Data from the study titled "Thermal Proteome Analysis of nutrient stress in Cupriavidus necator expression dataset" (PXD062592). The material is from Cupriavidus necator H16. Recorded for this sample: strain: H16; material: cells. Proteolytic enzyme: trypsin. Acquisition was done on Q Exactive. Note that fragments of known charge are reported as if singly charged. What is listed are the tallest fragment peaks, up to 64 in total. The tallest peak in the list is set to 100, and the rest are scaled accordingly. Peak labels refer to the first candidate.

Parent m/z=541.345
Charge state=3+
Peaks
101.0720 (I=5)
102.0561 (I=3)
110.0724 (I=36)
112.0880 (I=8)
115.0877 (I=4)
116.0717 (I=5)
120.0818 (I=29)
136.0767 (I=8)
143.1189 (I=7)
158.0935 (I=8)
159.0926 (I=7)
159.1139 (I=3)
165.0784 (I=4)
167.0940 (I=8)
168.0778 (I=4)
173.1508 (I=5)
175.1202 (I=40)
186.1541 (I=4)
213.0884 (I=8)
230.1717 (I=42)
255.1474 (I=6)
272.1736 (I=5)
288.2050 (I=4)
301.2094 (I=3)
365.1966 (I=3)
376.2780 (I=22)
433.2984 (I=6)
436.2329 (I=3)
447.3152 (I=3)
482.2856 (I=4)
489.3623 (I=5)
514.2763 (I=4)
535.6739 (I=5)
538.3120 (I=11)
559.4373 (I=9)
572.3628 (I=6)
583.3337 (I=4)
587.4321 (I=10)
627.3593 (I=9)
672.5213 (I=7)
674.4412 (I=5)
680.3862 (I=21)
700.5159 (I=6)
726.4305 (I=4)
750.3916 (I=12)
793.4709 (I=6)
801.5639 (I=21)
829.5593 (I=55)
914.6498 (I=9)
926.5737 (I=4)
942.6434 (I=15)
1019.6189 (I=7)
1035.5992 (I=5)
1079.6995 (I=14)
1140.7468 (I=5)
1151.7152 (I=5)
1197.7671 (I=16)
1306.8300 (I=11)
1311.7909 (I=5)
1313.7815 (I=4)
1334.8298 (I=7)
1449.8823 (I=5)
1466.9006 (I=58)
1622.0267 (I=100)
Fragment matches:
ion	m/z
y1	175.12
y2	288.21
y4	482.29
y5	583.33
y6	680.39
y7	793.47
y9	1035.60
b1	587.43
b2	700.52
b3	829.56
b4	942.64
b6	1140.75
b7	1197.77
b8	1334.83
y1-NH3	158.09
a1	559.44
a2	672.52
a3	801.56
a4	914.65
a8	1306.83
p-NH3(3+)	535.67
p	1622.03
imm. E	102.06
imm. H	110.07
imm. R-NH3	112.09
tag ion	230.17
Peptide matches:
- (+229.16)-K(+229.16)LEIPTGHIR [99%]
Mods: a TMT 6/10/11-plex tag on the N-terminus and a TMT 6/10/11-plex tag on K1 | Chemical formula: C68[13C]8H130N18[15N]2O18 | Explained intensity: 60% | Bonds covered: 9 of 9 | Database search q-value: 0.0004 | Protein match: Carbohydrate kinase family protein (H16_A3176, Q0K6X0) | Residues: 83-92 | Neutral mass: 1621.013 Da | Order not shown by the fragments: none